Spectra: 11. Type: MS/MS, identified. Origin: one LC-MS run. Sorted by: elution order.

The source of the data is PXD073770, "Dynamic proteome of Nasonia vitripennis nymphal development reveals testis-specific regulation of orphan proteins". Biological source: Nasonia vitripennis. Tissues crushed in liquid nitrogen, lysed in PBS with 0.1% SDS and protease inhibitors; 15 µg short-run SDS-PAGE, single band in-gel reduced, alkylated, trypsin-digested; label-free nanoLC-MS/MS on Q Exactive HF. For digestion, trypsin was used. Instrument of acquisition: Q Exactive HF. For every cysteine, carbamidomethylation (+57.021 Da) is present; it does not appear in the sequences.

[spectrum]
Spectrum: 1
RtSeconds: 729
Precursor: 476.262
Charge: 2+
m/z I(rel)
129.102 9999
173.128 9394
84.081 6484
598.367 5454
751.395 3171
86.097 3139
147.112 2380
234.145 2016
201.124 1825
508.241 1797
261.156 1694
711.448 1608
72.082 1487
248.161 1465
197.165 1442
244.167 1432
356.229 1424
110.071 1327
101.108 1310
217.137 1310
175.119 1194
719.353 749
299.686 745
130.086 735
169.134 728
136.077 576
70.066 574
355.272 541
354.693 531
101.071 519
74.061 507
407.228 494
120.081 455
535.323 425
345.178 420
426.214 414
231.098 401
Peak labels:
* 129.102 = y1-H2O
* 173.128 = a2
* 84.081 = imm K-NH3
* 751.395 = y6
* 147.112 = y1
* 201.124 = b2
* 508.241 = int. TDKY
* 72.082 = imm V
* 244.167 = y2
* 101.108 = imm K
* 130.086 = y1-NH3
* 136.077 = imm Y
* 70.066 = imm P
* 74.061 = a1
* 407.228 = y3
* 535.323 = y4
* 345.178 = int. TDK
Putative peptide: TVTDKYPK (99%)
Modifications: none | Formula: C43H70N10O14 | Monoisotopic mass: 950.5073 Da | Protein's organism: Nasonia vitripennis | Precursor neutral mass: 950.509 Da | Order not shown by the fragments: T1-V2, T3-D4

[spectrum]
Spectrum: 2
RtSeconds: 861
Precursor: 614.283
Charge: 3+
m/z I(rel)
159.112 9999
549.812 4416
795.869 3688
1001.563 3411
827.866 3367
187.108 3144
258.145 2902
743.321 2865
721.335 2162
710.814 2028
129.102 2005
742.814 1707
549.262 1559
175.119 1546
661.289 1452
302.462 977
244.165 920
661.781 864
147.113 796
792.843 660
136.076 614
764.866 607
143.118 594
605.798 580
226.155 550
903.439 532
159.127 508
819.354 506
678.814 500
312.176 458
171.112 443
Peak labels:
* 159.112 = a2
* 795.869 = y13-CH4SO++
* 827.866 = y13++
* 187.108 = b2
* 258.145 = b3
* 743.321 = y11++ isotope
* 710.814 = y11-CH4SO++
* 742.814 = y11++
* 175.119 = y1
* 661.289 = y10++
* 136.076 = imm Y
* 143.118 = int. VA-CO
* 819.354 = y13-NH3++
* 312.176 = y2
* 171.112 = int. VA
Putative peptide: SVAVYSEQDKM(ox)QM(ox)HR (90%)
Modifications: oxidation on M11 and oxidation on M13 | Formula: C75H121N23O27S2 | Monoisotopic mass: 1839.8244 Da | Protein's organism: Nasonia vitripennis | Precursor neutral mass: 1839.827 Da | Order not shown by the fragments: S1-V2, S6-M13

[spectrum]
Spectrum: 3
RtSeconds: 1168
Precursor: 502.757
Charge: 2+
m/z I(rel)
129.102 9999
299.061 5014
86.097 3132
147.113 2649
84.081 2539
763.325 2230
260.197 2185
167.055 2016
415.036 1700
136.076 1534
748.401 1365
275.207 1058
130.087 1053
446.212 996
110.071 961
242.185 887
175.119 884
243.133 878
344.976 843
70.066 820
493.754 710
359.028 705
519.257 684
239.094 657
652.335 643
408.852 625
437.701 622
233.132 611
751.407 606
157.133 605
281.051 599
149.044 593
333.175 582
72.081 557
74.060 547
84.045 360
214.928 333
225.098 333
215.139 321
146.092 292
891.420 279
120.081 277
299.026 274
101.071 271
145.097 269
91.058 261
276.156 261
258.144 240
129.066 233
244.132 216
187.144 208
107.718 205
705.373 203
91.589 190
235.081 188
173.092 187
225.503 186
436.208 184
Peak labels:
* 129.102 = y1-H2O
* 86.097 = imm L/I
* 147.113 = y1
* 84.081 = imm K-NH3
* 763.325 = y6
* 130.087 = y1-NH3
* 446.212 = y7++
* 242.185 = b2
* 493.754 = precursor-H2O++
* 519.257 = y4
* 437.701 = y7-NH3++
* 333.175 = y3
* 84.045 = imm E-H2O
* 891.420 = y7
* 276.156 = y2
* 258.144 = y2-H2O
Putative peptide: LKDEWGEK (99%)
Modifications: none | Formula: C45H69N11O15 | Monoisotopic mass: 1003.4975 Da | Protein's organism: Nasonia vitripennis | Precursor neutral mass: 1003.499 Da | Order not shown by the fragments: D3-E4

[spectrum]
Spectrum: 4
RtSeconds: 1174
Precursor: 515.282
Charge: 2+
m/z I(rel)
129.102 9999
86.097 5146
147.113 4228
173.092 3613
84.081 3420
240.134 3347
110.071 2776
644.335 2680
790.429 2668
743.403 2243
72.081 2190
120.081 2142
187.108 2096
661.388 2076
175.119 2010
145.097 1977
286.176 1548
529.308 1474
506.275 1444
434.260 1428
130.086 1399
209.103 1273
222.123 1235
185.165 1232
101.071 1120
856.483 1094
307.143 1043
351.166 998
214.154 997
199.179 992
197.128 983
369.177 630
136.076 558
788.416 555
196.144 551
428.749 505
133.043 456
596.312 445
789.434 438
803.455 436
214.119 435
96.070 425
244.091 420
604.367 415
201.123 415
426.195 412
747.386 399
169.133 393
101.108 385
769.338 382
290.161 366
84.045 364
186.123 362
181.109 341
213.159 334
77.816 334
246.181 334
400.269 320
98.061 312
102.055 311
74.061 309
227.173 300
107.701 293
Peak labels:
* 129.102 = y1-H2O
* 86.097 = imm L/I
* 147.113 = y1
* 84.081 = imm K-NH3
* 240.134 = b2
* 790.429 = y8
* 72.081 = imm V
* 661.388 = y7
* 506.275 = precursor-H2O++
* 434.260 = y4
* 130.086 = y1-NH3
* 222.123 = b2-H2O
* 101.071 = imm Q
* 351.166 = b3-H2O
* 369.177 = b3
* 244.091 = int. EGG
* 604.367 = y6
* 426.195 = b4
* 101.108 = imm K
* 84.045 = a1
* 246.181 = y2
* 102.055 = imm E
* 74.061 = imm T
Putative peptide: (pyro)-QKEGGISTVK (99%)
Modifications: cyclisation to pyroglutamate on the N-terminus | Formula: C44H76N12O16 | Monoisotopic mass: 1028.5502 Da | Protein's organism: Nasonia vitripennis | Precursor neutral mass: 1028.549 Da | Order not shown by the fragments: Q1-K2, G5-I6, S7-T8
Probably co-isolated: TALVDERPK, charge 2, m/z 514.79; its peaks: b2 173.092, b3 286.176, y3 400.269, y4 529.308, y5 644.335, y6 743.403, y7 856.483

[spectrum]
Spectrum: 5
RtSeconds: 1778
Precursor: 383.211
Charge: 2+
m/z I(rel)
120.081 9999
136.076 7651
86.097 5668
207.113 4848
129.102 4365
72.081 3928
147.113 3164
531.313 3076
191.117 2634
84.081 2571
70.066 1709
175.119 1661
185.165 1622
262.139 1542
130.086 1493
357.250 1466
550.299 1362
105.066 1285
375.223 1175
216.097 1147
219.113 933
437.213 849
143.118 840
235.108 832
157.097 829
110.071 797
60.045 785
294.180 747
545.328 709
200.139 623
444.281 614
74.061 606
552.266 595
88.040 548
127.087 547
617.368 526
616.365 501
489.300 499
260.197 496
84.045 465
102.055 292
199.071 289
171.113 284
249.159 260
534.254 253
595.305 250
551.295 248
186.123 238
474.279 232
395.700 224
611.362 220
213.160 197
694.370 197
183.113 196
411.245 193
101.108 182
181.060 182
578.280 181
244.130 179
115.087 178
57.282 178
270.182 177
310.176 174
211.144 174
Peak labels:
* 136.076 = imm Y
* 86.097 = imm L/I
* 207.113 = a2
* 129.102 = y1-H2O
* 72.081 = imm V
* 147.113 = y1
* 531.313 = y5
* 84.081 = imm K-NH3
* 185.165 = int. VL-CO
* 262.139 = y2
* 130.086 = y1-NH3
* 375.223 = y3
* 235.108 = b2
* 157.097 = int. GV
* 88.040 = imm D
* 213.160 = int. VL
* 694.370 = y6
* 101.108 = imm K
* 244.130 = y2-H2O
* 270.182 = int. GVL
Putative peptide: AYGVLDK (98%)
Modifications: none | Formula: C35H56N8O11 | Monoisotopic mass: 764.4069 Da | Precursor neutral mass: 764.407 Da | Order not shown by the fragments: G3-V4
Probably co-isolated: FATSPLK, charge 2, m/z 382.22; its peaks: b2 219.113, y2 260.197, y3 357.250, y4 444.281, y5 545.328, y6 616.365

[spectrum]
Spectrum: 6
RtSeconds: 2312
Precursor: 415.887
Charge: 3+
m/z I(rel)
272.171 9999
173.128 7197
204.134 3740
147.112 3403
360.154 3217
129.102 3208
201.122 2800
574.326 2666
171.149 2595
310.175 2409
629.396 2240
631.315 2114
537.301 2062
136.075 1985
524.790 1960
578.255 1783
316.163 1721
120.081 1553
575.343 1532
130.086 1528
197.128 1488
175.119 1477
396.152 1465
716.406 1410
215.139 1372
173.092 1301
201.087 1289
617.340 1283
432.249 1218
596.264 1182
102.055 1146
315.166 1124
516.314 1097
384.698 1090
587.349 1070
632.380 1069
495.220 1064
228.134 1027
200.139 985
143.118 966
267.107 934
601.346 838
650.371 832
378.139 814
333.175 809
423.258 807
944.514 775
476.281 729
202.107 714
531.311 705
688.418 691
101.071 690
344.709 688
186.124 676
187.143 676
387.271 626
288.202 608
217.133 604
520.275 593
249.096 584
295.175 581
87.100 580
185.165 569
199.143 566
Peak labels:
* 147.112 = y1
* 129.102 = y1-H2O
* 310.175 = y2
* 537.301 = y4
* 136.075 = imm Y
* 578.255 = b5-H2O
* 130.086 = y1-NH3
* 396.152 = b3
* 596.264 = b5
* 102.055 = a1
* 495.220 = b4
* 267.107 = b2
* 378.139 = b3-H2O
* 423.258 = y3
* 520.275 = y4-NH3
* 249.096 = b2-H2O
Putative peptide: EHEVTINLYK (99%)
Modifications: none | Formula: C56H88N14O18 | Monoisotopic mass: 1244.6401 Da | Protein's organism: Nasonia vitripennis | Precursor neutral mass: 1244.639 Da | Order not shown by the fragments: E1-H2
Probably co-isolated: VVDRFVVVEGK, charge 3, m/z 416.24; its peaks: b2 199.143, y2 204.134, y3 333.175, y5 531.311, b5 617.340, b6 716.406

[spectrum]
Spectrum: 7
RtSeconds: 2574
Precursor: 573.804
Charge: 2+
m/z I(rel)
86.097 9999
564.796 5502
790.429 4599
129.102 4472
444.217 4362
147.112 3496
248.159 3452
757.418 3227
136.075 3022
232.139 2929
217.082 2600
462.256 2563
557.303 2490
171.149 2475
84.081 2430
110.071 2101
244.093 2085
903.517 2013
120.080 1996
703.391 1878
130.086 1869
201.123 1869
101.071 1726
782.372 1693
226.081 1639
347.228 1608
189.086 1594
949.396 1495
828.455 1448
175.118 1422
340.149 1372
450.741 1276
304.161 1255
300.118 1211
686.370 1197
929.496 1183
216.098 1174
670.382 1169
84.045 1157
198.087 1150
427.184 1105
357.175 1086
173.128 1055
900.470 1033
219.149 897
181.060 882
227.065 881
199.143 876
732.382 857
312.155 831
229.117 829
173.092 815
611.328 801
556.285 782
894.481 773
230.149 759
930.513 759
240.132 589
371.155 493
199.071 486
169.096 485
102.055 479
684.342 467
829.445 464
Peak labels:
* 86.097 = imm L/I
* 564.796 = precursor-H2O++
* 790.429 = y7
* 129.102 = y1-H2O
* 444.217 = b4
* 147.112 = y1
* 248.159 = y2
* 462.256 = y4
* 84.081 = imm K-NH3
* 244.093 = b2
* 903.517 = y8
* 703.391 = y6
* 130.086 = y1-NH3
* 201.123 = int. LS
* 101.071 = a1
* 782.372 = b7-H2O
* 226.081 = b2-H2O
* 347.228 = y3
* 340.149 = b3-NH3
* 686.370 = y6-NH3
* 216.098 = a2
* 84.045 = imm Q-NH3
* 427.184 = b4-NH3
* 357.175 = b3
* 173.128 = int. LS-CO
* 227.065 = b2-NH3
* 229.117 = int. DL
* 230.149 = y2-H2O
Putative peptide: QDLSQLDVTK (99%)
Modifications: none | Formula: C48H83N13O19 | Monoisotopic mass: 1145.5928 Da | Protein's organism: Nasonia vitripennis | Precursor neutral mass: 1145.593 Da | Order not shown by the fragments: Q1-D2, Q5-L6

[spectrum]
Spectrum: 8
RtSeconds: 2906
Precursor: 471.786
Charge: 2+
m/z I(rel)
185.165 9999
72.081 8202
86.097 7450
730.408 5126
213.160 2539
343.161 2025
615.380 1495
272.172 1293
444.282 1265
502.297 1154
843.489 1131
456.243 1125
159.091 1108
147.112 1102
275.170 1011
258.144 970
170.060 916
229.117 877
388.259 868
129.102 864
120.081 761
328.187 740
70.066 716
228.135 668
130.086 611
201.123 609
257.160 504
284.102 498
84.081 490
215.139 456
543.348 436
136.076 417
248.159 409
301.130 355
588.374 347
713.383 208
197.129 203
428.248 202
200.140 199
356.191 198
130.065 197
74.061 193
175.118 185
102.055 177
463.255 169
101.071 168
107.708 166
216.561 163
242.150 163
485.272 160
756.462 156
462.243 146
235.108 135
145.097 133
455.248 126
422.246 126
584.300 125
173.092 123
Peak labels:
* 185.165 = a2
* 72.081 = imm V
* 86.097 = imm L/I
* 730.408 = y6
* 213.160 = b2
* 343.161 = int. DIN
* 615.380 = y5
* 502.297 = y4
* 843.489 = y7
* 456.243 = int. LDIN
* 147.112 = y1
* 275.170 = y2
* 258.144 = y2-NH3
* 229.117 = int. LD
* 388.259 = y3
* 129.102 = y1-H2O
* 328.187 = b3
* 228.135 = int. IN
* 130.086 = y1-NH3
* 201.123 = int. LD-CO
* 257.160 = y2-H2O
* 84.081 = imm K-NH3
* 713.383 = y6-NH3
* 200.140 = int. IN-CO
* 356.191 = int. NLQ
* 101.071 = imm Q
* 242.150 = int. LQ
* 485.272 = y4-NH3
* 422.246 = y7++
Putative peptide: VLDINLQK (99%)
Modifications: none | Formula: C42H75N11O13 | Monoisotopic mass: 941.5546 Da | Protein's organism: Nasonia vitripennis | Precursor neutral mass: 941.557 Da | Order not shown by the fragments: none

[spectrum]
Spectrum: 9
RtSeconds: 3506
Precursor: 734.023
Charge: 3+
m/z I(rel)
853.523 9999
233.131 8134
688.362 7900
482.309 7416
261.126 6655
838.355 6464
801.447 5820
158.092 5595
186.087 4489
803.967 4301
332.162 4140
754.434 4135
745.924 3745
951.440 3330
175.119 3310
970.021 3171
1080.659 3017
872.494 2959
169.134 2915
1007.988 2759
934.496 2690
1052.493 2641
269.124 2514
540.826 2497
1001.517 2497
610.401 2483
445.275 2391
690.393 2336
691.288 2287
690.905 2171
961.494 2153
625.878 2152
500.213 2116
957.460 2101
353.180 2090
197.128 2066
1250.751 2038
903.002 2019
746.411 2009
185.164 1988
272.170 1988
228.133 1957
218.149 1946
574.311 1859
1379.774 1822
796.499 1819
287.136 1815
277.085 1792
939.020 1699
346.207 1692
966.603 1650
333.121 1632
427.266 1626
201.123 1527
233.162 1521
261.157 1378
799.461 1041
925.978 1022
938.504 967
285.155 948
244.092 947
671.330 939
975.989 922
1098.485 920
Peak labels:
* 688.362 = y6
* 801.447 = y7
* 158.092 = a2
* 186.087 = b2
* 872.494 = y8
* 1007.988 = y18++
* 1052.493 = b10
* 269.124 = b3-H2O
* 1001.517 = y9
* 445.275 = y4
* 957.460 = y17++
* 218.149 = y2
* 574.311 = y5
* 287.136 = b3
* 346.207 = y3
* 427.266 = y4-H2O
* 201.123 = y2-NH3
* 671.330 = y6-NH3
* 975.989 = y18-CH4SO++
Putative peptide: NATAVTHEDLM(ox)EAINEVQAK (99%)
Modifications: oxidation on M11 | Formula: C91H150N26O35S | Monoisotopic mass: 2199.0478 Da | Protein's organism: Nasonia vitripennis | Precursor neutral mass: 2199.047 Da | Order not shown by the fragments: N1-A2, A4-L10, A19-K20
Probably co-isolated: M(ox)LANM(ox)VQEGINIGSVKPLPR, charge 3, m/z 733.73; its peaks: y1 175.119, b2 261.126, y2 272.170, b3 332.162, y4 482.309, y5 610.401, y7 796.499, y8 853.523, y9 966.603, y12 1250.751

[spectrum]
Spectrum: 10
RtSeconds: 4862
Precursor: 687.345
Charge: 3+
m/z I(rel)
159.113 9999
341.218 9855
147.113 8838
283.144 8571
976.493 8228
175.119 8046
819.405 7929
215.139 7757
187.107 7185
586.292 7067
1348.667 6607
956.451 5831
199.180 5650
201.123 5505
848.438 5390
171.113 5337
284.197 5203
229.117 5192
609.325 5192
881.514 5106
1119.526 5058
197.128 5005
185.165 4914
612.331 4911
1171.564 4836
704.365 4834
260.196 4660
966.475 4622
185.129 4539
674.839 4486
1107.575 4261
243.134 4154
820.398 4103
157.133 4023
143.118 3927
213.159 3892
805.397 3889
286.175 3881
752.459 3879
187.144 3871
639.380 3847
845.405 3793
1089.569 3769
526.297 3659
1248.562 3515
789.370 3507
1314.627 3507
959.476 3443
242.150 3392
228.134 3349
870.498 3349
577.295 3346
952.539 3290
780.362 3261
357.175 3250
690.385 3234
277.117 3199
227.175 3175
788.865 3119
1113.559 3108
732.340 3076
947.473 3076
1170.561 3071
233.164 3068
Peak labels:
* 147.113 = y1
* 171.113 = b2
* 609.325 = y5
* 260.196 = y2
* 966.475 = y8
* 143.118 = a2
* 577.295 = b5
* 690.385 = b6
* 1113.559 = y9
* 947.473 = b8
Putative peptide: LGKYDLEQFDEIYADLK (90%)
Modifications: none | Formula: C95H142N20O31 | Monoisotopic mass: 2059.0150 Da | Protein's organism: Nasonia vitripennis | Precursor neutral mass: 2059.013 Da | Order not shown by the fragments: L1-G2, K3-D5, E7-Q8, D10-I12, Y13-D15
Probably co-isolated: IGLIQFCISPPK, charge 2, m/z 686.89; its peaks: b3 284.197, y3 341.218, y7 848.438, y8 976.493, y9 1089.569

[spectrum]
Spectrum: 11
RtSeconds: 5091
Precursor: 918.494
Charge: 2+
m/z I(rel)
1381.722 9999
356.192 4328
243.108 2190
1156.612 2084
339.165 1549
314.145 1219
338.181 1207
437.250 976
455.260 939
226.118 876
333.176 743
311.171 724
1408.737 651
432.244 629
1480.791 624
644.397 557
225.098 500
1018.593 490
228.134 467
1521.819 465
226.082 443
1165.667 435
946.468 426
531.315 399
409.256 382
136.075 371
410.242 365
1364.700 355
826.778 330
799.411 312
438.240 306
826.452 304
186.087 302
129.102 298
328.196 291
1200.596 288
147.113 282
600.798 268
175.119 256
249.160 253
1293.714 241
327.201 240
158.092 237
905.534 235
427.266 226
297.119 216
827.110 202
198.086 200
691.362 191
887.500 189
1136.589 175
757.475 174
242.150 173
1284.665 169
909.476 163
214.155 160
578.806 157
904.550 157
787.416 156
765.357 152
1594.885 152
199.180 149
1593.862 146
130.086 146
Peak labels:
* 1381.722 = y11
* 356.192 = b3
* 243.108 = b2
* 1156.612 = y9
* 339.165 = b3-NH3
* 338.181 = b3-H2O
* 437.250 = b4-H2O
* 455.260 = b4
* 226.118 = int. PQ
* 1480.791 = y12
* 225.098 = b2-H2O
* 228.134 = int. NL
* 226.082 = b2-NH3
* 946.468 = y7
* 136.075 = imm Y
* 1364.700 = y11-NH3
* 799.411 = y6
* 328.196 = a3
* 175.119 = y1
* 327.201 = int. NLV
* 158.092 = y1-NH3
* 427.266 = a4
* 691.362 = y11++
* 1284.665 = y10
* 578.806 = y9++
* 1593.862 = y13
Putative peptide: QNLVPQPIFSFYLNR (99%)
Modifications: none | Formula: C87H130N22O22 | Monoisotopic mass: 1834.9730 Da | Protein's organism: Nasonia vitripennis | Precursor neutral mass: 1834.973 Da | Order not shown by the fragments: Q1-N2, P7-I8, S10-N14